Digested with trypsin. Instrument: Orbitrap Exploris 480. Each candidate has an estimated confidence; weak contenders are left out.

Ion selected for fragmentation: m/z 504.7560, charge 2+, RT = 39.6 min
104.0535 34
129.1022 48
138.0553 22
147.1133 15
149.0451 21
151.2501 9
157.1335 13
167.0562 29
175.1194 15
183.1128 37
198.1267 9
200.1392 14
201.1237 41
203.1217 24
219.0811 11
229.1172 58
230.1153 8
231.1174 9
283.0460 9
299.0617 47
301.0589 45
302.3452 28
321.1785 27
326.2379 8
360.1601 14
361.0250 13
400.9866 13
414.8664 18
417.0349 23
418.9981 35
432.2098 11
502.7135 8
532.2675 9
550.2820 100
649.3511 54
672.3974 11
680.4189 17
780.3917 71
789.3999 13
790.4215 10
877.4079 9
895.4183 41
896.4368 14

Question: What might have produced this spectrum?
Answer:
1) LDMVTQSSK	confident

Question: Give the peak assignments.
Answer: 550.2820 [y5], 780.3917 [y7], 229.1172 [b2], 649.3511 [y6], 129.1022 [y1-H2O], 895.4183 [y8], 201.1237 [a2], 104.0535 [imm(M)], 321.1785 [y3], 203.1217 [int. MV-CO], 147.1133 [y1], 360.1601 [b3], 432.2098 [y4-NH3], 532.2675 [y5-H2O], 877.4079 [y8-H2O], 231.1174 [int. MV], 230.1153 [int. TQ]

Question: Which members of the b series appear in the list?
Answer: b2 and b3.

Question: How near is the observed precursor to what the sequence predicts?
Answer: Using the theoretical m/z of 504.7551, one obtains an error of +1.7 ppm.

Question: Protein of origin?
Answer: Nuclear control of ATPase protein 2 (NCA2, Q12374), residues 234 to 242.

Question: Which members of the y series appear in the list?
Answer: y1, y3, y5, y6, y7 and y8.